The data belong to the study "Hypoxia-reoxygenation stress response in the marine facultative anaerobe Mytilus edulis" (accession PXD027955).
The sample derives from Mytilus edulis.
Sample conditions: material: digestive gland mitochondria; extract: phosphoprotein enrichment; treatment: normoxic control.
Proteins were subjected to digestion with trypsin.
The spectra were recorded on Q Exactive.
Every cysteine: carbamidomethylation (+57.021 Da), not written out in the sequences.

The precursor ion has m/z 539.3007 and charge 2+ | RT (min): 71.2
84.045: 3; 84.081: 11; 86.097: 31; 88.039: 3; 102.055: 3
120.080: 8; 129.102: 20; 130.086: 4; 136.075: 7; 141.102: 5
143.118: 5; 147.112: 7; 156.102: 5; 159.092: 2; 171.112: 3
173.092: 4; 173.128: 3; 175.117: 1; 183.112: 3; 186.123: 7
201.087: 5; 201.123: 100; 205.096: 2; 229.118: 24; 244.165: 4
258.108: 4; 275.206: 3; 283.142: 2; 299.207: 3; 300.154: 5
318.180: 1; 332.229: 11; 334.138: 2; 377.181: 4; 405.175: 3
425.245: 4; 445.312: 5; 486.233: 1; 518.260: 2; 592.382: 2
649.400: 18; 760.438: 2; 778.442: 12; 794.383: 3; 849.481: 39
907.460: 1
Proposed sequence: DIAEGFLGKK
Estimated probability: 99%
Not ruled out: none
Mods: none | Explained intensity: 89% | Bond coverage: 8 of 9 | Protein's organism: Mytilus edulis
Annotation:
84.045: 3 imm. E-H2O; 84.081: 11 imm. K-NH3; 86.097: 31 imm. L/I; 88.039: 3 a_1; 102.055: 3 imm. E
120.080: 8 imm. F; 129.102: 20 y_1-H2O; 130.086: 4 y_1-NH3; 136.075: 7 n/a; 141.102: 5 n/a
143.118: 5 int LG-CO; 147.112: 7 y_1; 156.102: 5 n/a; 159.092: 2 n/a; 171.112: 3 int LG
173.092: 4 int AE-CO; 173.128: 3 n/a; 175.117: 1 n/a; 183.112: 3 n/a; 186.123: 7 int GK
201.087: 5 int AE; 201.123: 100 a_2; 205.096: 2 int GF; 229.118: 24 b_2; 244.165: 4 n/a
258.108: 4 int AEG; 275.206: 3 y_2; 283.142: 2 n/a; 299.207: 3 int LGK; 300.154: 5 b_3
318.180: 1 int GFL; 332.229: 11 y_3; 334.138: 2 int EGF; 377.181: 4 n/a; 405.175: 3 int AEGF
425.245: 4 y_8++; 445.312: 5 y_4; 486.233: 1 n/a; 518.260: 2 n/a; 592.382: 2 y_5
649.400: 18 y_6; 760.438: 2 y_7-H2O; 778.442: 12 y_7; 794.383: 3 n/a; 849.481: 39 y_8
907.460: 1 n/a